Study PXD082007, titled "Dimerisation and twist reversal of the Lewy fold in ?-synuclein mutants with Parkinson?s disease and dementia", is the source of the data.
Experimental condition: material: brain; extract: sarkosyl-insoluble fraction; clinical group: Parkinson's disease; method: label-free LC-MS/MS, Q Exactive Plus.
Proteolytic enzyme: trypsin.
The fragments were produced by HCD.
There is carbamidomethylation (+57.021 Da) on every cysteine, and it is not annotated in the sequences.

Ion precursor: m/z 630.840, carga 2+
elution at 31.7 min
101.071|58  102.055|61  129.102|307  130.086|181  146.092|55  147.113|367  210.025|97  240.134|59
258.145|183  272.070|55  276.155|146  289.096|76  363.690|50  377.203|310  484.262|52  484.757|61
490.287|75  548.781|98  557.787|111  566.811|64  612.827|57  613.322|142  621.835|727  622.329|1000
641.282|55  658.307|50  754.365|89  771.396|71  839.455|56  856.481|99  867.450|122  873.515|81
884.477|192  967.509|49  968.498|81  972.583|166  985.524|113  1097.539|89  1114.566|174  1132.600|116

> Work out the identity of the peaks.
101.071: a1 | 102.055: E immonium | 129.102: y1-H2O | 130.086: y1-NH3 | 147.113: y1 | 258.145: y2-H2O | 272.070: b2-NH3 | 276.155: y2 | 289.096: b2 | 377.203: y3 | 484.262: b8-H2O++ | 484.757: b8-NH3++ | 490.287: y4 | 548.781: b9-H2O++ | 557.787: b9++ | 566.811: y9++ | 621.835: parent-H2O++ | 622.329: parent-NH3++ | 641.282: b5-NH3 | 658.307: b5 | 754.365: b6-NH3 | 771.396: b6 | 856.481: y7-NH3 | 867.450: b7-NH3 | 873.515: y7 | 884.477: b7 | 967.509: b8-H2O | 968.498: b8-NH3 | 972.583: y8 | 985.524: b8 | 1097.539: b9-NH3 | 1114.566: b9

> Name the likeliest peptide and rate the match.
QCVNRIITEK
Posterior probability: 0.99
Alternatives: none

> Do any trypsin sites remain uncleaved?
The peptide has 1, after R5.